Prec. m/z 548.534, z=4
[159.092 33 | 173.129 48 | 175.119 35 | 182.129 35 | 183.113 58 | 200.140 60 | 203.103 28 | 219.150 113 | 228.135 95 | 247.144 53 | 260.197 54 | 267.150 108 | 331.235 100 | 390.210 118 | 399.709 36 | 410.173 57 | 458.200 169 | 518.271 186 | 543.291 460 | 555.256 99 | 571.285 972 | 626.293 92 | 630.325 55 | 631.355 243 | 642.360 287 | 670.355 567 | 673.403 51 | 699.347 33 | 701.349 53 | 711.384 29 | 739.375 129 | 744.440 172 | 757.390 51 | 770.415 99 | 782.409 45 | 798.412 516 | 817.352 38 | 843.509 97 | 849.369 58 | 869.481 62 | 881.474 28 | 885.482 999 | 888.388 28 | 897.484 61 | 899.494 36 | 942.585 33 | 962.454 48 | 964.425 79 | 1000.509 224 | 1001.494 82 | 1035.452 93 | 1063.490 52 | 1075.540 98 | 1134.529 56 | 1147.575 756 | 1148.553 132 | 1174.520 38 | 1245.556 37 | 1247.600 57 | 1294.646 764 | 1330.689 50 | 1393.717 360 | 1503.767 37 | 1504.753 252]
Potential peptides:
1) DREGIVQVFFDPDRADALK, near certain
Elemental formula: C97H151N27O31
Bond coverage: 11 of 18
Measured neutral mass: 2190.107 Da
Labelled peaks:
ion	m/z
y8	885.482
b5	571.285
y11	1294.646
y10	1147.575
b6	670.355
b7	798.412
a5	543.291
y12	1393.717
a6	642.360
y13-17	1504.753
y9	1000.509
b4	458.200
VF-28 internal	219.150
y3	331.235
PDRAD internal	555.256
y7-18	770.415
VQ internal	228.135
PDRADA internal	626.293
a8	869.481
b8	897.484
VQ-28 internal	200.140
FFD internal	410.173
y2	260.197
VF internal	247.144
y6	673.403
y13-18	1503.767
b7^2+	399.709

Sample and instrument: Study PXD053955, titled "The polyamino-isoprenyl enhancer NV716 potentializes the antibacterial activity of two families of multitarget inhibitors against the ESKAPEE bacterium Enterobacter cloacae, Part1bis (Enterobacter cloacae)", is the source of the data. The sample was sourced from Enterobacter cloacae. Sample details: strain: ATCC 23355; material: cell lysate; extract: streptavidin enrichment of click-labelled proteins. Digestion of the proteins employed trypsin. The instrument in this experiment was Q Exactive Plus. These are deconvoluted peaks, so an ion of higher charge, the precursor included, can appear at its 1+ m/z.